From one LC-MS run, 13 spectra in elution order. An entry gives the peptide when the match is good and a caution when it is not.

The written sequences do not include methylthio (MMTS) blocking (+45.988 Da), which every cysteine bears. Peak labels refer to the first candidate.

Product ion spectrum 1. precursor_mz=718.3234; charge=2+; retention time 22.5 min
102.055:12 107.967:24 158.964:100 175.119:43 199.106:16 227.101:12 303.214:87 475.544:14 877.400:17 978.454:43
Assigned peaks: y1 175.119, y2 303.214, y7 877.400, y8 978.454, b2 199.106, int. PE 227.101, Imm-E 102.055
Candidates, best first:
#1 TPEETEDTNDKR as its M+1 isotope: fairly high, 90%
Modifications: none
Cleavages seen: 5 of 11
From protein: ADP-ribosylation factor guanine nucleotide-exchange factor SEC7 (SEC7, P11075)

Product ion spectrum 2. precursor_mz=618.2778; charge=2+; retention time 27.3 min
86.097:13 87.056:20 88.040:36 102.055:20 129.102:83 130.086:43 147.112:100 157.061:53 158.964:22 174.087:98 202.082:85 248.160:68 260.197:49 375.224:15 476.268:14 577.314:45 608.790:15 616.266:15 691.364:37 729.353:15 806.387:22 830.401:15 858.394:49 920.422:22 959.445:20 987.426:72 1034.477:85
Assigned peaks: y1 147.112, y2 260.197, y3 375.224, y4 476.268, y5 577.314, y6 691.364, y7 806.387, y8 920.422, y10 1034.477, b2 202.082, y1-H2O 129.102, y1-NH3 130.086, y9-H2O 959.445, a1 87.056, a2 174.087, Imm-L/I 86.097, Imm-D 88.040
Candidates, best first:
#1 NSGGNN[+0.9840]NTTDLK: medium, 75%
#2 NSGGNNN[+0.9840]TTDLK: very low, 25%
These differ only in where the modification sits.
From protein: Glucose-signaling factor 2 (GSF2, Q04697)

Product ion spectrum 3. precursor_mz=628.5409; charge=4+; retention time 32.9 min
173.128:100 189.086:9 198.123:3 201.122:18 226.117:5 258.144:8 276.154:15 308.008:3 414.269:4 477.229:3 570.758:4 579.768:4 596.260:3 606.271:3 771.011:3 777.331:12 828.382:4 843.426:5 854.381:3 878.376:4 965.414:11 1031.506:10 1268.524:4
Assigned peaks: y2 276.154, y5 606.271, y7 777.331, y8 878.376, y9 965.414, y12 1268.524, y21^3 771.011, b2 201.122, y2-H2O 258.144, a2 173.128, int. ST 189.086, int. PQ-CO 198.123, int. PQ 226.117
Candidates, best first:
#1 SLSTPQREESKDSTSTGNQSN[+0.9840]EK: medium, 65%
#2 SLSTPQREESKDSTSTGNQ[+0.9840]SNEK: very low, 20%
#3 SLSTPQREESKDSTSTGN[+0.9840]QSNEK: very low, 5%
These differ only in where the modification sits.
From protein: Arrestin-related trafficking adapter 3 (ALY2, P47029)

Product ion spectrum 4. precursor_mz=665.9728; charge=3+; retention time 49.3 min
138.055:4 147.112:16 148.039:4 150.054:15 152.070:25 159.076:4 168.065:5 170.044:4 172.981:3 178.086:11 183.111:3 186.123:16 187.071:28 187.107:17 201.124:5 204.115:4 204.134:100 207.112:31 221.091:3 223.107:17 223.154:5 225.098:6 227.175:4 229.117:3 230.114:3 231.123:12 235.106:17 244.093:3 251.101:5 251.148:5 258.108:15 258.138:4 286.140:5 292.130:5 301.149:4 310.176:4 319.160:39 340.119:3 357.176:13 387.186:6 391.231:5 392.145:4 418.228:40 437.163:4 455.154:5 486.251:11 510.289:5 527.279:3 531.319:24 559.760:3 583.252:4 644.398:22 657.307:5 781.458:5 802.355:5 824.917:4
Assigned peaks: none
Candidates, best first: no reliable match

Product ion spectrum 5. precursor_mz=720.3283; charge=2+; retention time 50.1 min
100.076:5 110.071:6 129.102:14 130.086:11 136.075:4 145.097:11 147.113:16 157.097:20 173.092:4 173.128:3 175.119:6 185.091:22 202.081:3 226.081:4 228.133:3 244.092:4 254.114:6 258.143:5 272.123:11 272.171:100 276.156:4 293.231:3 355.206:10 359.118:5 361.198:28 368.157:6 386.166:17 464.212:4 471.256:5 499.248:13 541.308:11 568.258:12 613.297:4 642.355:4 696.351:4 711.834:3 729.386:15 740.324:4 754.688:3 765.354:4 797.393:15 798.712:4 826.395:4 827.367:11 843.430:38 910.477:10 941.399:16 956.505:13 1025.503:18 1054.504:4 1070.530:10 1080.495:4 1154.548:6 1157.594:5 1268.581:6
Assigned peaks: y1 175.119, y2 272.171, y6 740.324, y7 827.367, y8 941.399, y9 1054.504, b2 185.091, b3 272.123, b4 386.166, b5 499.248, b6 613.297, y3-H3PO4 355.206, y5-H3PO4 541.308, y6-H3PO4 642.355, y7-H3PO4 729.386, y8-H3PO4 843.430, y9-H3PO4 956.505, y11-H3PO4 1157.594, b3-H2O 254.114, b4-H2O 368.157, a2 157.097, a5 471.256, int. SN 202.081, int. NL 228.133
Candidates, best first:
#1 SPSNLNSTSVT[+79.9663]PR: fairly high, 90%
#2 SPSNLNSTS[+79.9663]VTPR: very low, 5%
These differ only in where the modification sits.
Modifications: phosphorylation on T11
Error: -2.3 ppm
Cleavages seen: 8 of 12
From protein: Tricalbin-3 (TCB3, Q03640)

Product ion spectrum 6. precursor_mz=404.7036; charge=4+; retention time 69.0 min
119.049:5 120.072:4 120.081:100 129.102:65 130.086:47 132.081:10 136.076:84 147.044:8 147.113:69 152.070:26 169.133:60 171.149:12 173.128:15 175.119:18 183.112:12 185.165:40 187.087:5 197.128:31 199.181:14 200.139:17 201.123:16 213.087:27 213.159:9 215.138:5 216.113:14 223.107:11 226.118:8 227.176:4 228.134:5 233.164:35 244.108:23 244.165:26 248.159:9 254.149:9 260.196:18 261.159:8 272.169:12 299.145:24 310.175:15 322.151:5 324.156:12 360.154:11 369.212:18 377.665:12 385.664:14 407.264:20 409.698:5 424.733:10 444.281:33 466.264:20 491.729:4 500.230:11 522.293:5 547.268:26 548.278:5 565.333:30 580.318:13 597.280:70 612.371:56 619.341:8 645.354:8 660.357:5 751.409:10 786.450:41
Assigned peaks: y1 147.113, y2 260.196, y3 407.264, y4 522.293, y5 619.341, y5^2 310.175, b6^2 385.664, y1-H2O 129.102, y1-NH3 130.086, a2 223.107, int. PDF 360.154, Imm-F 120.081, Imm-Y 136.076
Candidates, best first:
#1 YSHTH[+15.9949]QLNPDFIK: very low, 35%
#2 YSH[+15.9949]THQLNPDFIK: very low, 35%
These differ only in where the modification sits.

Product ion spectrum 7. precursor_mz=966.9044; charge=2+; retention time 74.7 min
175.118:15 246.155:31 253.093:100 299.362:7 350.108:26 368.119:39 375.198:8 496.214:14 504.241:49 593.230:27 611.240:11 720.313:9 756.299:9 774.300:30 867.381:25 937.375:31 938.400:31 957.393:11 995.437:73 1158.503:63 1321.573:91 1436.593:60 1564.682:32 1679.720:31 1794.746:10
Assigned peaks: y1 175.118, y2 246.155, y3 375.198, y4 504.241, y6 720.313, y7 867.381, y9 995.437, y10 1158.503, y11 1321.573, y12 1436.593, y13 1564.682, y14 1679.720, y15 1794.746, b2 253.093, b3 368.119, b4 496.214, b5 611.240, b6 774.300, b7 937.375, b3-H2O 350.108, b5-H2O 593.230, b6-H2O 756.299, prec-H2O^2 957.393
Candidates, best first:
#1 HDDKDYYGAFTDEEAR as its M+1 isotope: high, 99%
Modifications: none
Cleavages seen: 13 of 15

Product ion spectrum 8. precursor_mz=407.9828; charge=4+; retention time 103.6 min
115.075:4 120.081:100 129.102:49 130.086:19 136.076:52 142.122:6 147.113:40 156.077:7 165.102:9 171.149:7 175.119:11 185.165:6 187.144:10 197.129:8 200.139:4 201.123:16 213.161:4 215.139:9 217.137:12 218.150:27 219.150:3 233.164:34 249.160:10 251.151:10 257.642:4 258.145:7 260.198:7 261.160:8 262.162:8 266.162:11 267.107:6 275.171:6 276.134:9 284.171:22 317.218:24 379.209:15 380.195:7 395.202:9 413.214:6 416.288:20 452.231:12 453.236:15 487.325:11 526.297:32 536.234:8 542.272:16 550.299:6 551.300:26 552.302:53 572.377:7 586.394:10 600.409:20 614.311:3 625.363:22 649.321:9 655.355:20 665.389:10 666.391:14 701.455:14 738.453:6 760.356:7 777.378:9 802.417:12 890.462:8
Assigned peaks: y1 147.113, y2 284.171, y3 413.214, y4 526.297, y5 625.363, y6 738.453, b5 649.321, b7 890.462, y1-H2O 129.102, y1-NH3 130.086, y2-H2O 266.162, y3-H2O 395.202, a2 249.160, int. LEH 380.195, int. YDKE 536.234, Imm-Y 136.076
Candidates, best first:
#1 IYDKEIQIVLEHK as its M+1 isotope: high, 99%
Modifications: none
Cleavages seen: 7 of 12
From protein: ATP-dependent helicase FUN30 (FUN30, P31380)

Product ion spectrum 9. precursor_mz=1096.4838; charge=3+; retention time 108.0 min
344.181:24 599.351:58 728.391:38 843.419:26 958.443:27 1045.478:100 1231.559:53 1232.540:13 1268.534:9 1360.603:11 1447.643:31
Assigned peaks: y5 599.351, y6 728.391, y7 843.419, y8 958.443, y9 1045.478, y10 1231.559, y11 1360.603, y12 1447.643, b3 344.181
Candidates, best first:
#1 TLEPIPKEENAEEDDESEWSDDEPEVVR as its M+1 isotope: fairly high, 85%
#2 TLEPIPKEEN[+0.9840]AEEDDESEWSDDEPEVVR: very low, 5%
A deamidated peptide is hard to tell from a heavier isotope of the unmodified one.
Modifications: none
Cleavages seen: 9 of 27
From protein: Ribosome-associated complex subunit SSZ1 (SSZ1, P38788)

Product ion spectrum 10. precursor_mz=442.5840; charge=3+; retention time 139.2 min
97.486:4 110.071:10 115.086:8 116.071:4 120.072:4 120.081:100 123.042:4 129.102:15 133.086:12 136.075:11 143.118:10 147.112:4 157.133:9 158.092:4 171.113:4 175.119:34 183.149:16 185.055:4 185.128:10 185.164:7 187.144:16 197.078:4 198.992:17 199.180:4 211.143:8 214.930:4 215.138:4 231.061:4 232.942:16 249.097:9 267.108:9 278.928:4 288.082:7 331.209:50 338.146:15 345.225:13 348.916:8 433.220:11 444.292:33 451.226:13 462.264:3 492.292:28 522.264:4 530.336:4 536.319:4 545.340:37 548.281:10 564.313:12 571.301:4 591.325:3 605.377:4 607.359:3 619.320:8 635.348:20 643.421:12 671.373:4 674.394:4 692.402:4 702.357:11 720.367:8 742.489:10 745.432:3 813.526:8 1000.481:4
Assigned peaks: y1 175.119, y3 345.225, y4 492.292, y5 605.377, b4 548.281, b5 619.320, b6 720.367, y1-NH3 158.092, b6-H2O 702.357, a5 591.325, Imm-F 120.081, Imm-Y 136.075
Candidates, best first:
#1 RDLYATIFGLR as its M+1 isotope: high, 99%
Modifications: none
Cleavages seen: 6 of 10
From protein: Protein SNQ2 (SNQ2, P32568)

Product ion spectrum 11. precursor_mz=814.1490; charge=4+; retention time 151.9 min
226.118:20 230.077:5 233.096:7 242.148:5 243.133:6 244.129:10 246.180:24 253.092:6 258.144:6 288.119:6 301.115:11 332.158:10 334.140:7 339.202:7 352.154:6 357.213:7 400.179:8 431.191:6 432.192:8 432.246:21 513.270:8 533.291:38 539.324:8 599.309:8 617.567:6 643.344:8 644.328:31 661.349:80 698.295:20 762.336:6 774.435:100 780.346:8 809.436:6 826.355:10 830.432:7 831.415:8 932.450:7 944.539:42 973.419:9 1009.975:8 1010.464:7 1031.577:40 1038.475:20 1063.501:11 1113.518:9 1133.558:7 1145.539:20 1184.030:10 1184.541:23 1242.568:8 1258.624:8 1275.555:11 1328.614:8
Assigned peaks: y2 246.180, y4 432.246, y5 533.291, y6 661.349, y7 774.435, y9 944.539, y10 1031.577, b3 244.129, b4 357.213, b12 1328.614, b18^2 1009.975, b19^2 1038.475, b22^2 1184.030, y5-H2O^2 258.144, y6-H2O 643.344, y6-NH3 644.328, b3-H2O 226.118, b4-H2O 339.202, int. IQ 242.148, int. TGE 288.119, int. PYA 332.158, int. AIMN[+0.9840] 431.191, b22^2 isotope 1184.541
Candidates, best first:
#1 AATLYCLSHGHKPYAIMN[+0.9840]GFSGLIQTGEVK: medium, 70%

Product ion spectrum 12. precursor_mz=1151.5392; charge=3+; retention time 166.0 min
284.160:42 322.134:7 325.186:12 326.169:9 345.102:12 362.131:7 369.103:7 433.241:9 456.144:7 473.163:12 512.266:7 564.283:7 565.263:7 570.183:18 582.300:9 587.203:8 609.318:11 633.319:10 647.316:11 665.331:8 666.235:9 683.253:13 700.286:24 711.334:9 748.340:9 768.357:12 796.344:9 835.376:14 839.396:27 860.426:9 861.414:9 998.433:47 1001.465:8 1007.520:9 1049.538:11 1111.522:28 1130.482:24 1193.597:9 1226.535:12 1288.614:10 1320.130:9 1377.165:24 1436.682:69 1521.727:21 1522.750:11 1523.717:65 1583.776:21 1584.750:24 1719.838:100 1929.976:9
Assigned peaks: y6 565.263, y11 1130.482, y24^2 1320.130, b3 345.102, b4 473.163, b5 587.203, b6 700.286, y19-H2O^2 1001.465, b4-NH3 456.144, b5-NH3 570.183, b6-NH3 683.253, b7-NH3 796.344, b14-H2O 1584.750, int. PDI 326.169
Candidates, best first:
#1 NDDQNLIIETFEAVEHPDIKPM[+15.9949]AYSN[+0.9840]GGFGL as its M+1 isotope: low, 60%

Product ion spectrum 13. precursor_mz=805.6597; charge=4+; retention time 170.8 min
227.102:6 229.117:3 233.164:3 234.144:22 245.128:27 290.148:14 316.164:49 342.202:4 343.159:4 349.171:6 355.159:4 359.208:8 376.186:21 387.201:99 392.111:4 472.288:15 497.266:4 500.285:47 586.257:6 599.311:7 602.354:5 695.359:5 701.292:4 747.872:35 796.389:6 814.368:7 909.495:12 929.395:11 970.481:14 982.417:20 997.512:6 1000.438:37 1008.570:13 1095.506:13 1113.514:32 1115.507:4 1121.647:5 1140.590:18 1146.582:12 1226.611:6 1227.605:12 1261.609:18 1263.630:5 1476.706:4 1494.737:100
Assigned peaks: y2 234.144, y3 349.171, y5 599.311, y8 970.481, y10 1140.590, y13 1494.737, y13^2 747.872, y18^2 997.512, b4 343.159, b6 586.257, b7 701.292, b8 814.368, b9 929.395, b10 1000.438, b11 1113.514, b12 1226.611, y13-H2O 1476.706, b10-H2O 982.417, b11-H2O 1095.506, int. PE 227.102, int. DL 229.117, int. PF 245.128, int. FAA 290.148, int. PFA 316.164, int. PEQ 355.159, int. PFAA 387.201, int. PFAAI 500.285
Candidates, best first:
#1 N[+0.9840]GGLGWDLDAIIPFAAIPEQGIELEHIDSK: fairly high, 90%
Modifications: deamidation on N1
Error: -1.2 ppm
Cleavages seen: 14 of 29
From protein: Fatty acid synthase subunit alpha (FAS2, P19097)

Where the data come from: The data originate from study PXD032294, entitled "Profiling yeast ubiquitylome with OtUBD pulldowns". Origin (species): Saccharomyces cerevisiae. Recorded for this sample: material: whole cell lysate, affinity pulldown eluate; medium: YPD; time: mid-exponential phase. Digested with trypsin. What were the spectra measured on? Q Exactive.